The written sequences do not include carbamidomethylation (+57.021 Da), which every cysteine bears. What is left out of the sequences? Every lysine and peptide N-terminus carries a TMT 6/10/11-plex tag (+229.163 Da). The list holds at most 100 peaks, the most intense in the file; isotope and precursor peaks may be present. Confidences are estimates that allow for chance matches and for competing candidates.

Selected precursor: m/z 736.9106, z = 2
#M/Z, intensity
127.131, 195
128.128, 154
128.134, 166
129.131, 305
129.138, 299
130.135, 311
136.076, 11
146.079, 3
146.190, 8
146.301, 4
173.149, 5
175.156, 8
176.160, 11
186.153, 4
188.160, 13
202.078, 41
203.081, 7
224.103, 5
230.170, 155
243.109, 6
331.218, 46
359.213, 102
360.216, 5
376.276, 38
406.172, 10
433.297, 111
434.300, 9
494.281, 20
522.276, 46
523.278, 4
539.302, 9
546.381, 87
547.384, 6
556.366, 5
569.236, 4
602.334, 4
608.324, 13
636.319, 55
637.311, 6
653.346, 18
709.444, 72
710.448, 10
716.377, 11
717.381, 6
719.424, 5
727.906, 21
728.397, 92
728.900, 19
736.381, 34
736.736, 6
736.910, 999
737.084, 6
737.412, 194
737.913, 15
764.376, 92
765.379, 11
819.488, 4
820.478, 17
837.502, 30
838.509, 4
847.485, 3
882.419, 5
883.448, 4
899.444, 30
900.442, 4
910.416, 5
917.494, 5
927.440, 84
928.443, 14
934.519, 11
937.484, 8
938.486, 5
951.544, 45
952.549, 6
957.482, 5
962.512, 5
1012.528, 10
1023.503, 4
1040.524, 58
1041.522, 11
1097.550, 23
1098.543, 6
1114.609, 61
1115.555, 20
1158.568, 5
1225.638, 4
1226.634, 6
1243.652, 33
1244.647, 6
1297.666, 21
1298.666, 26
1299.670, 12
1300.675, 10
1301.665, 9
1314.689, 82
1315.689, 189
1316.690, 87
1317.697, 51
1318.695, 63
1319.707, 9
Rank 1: EYNQYLGK (99%)
Modified residues: only the fixed ones | Chemical formula: C62[13C]8H107N13[15N]2O19 | Monoisotopic mass: 1471.8077 Da | Error: -0.7 ppm | Cleavages seen: 7 of 7 | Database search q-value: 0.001 | Source protein: Gliding motility lipoprotein GldJ (gldJ, A0AAD0YV76)
Peak labels: parent²⁺ at 736.910 | tag reporter at 130.135 | tag reporter at 129.131 | tag reporter at 129.138 | tag reporter at 127.131 | parent²⁺ iso1 at 737.412 | tag reporter at 128.134 | tag ion at 230.170 | tag reporter at 128.128 | y2 at 433.297 | b1 at 359.213 | parent-NH3²⁺ at 728.397 | b4 at 764.376 | y3 at 546.381 | b5 at 927.440 | y4 at 709.444 | y7 at 1114.609 | b6 at 1040.524 | b3 at 636.319 | a1 at 331.218 | b2 at 522.276 | y6 at 951.544 | y1 at 376.276 | a4 at 736.381 | y5 at 837.502 | a5 at 899.444 | b7 at 1097.550 | parent-H2O²⁺ at 727.906 | a2 at 494.281 | parent-NH3²⁺ iso1 at 728.900 | y5-NH3 at 820.478 | parent²⁺ iso2 at 737.913 | b5 iso1 at 928.443 | a3 at 608.324 | b4 iso1 at 765.379 | y6-NH3 at 934.519 | b6 iso1 at 1041.522 | Imm-Y at 136.076 | internal YNQ at 406.172 | a6 at 1012.528 | y4 iso1 at 710.448 | y2 iso1 at 434.300 | y3 iso1 at 547.384 | y6 iso1 at 952.549 | internal NQ at 243.109 | b7 iso1 at 1098.543 | b1 iso1 at 360.216 | b5-NH3 at 910.416 | a5 iso1 at 900.442 | b6-NH3 at 1023.503 | b2 iso1 at 523.278 | internal YNQY at 569.236 | y5 iso1 at 838.509

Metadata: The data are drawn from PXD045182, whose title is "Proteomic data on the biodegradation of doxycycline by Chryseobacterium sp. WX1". Sample from Chryseobacterium sp. P567. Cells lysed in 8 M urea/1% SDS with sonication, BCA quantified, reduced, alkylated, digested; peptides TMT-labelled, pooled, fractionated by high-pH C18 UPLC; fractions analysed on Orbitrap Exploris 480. The sample: strain: WX1; material: cells; time: 24 h; medium: doxycycline degradation medium. Proteins were cut into peptides with trypsin. Spectra were recorded on Orbitrap Exploris 480 using HCD fragmentation.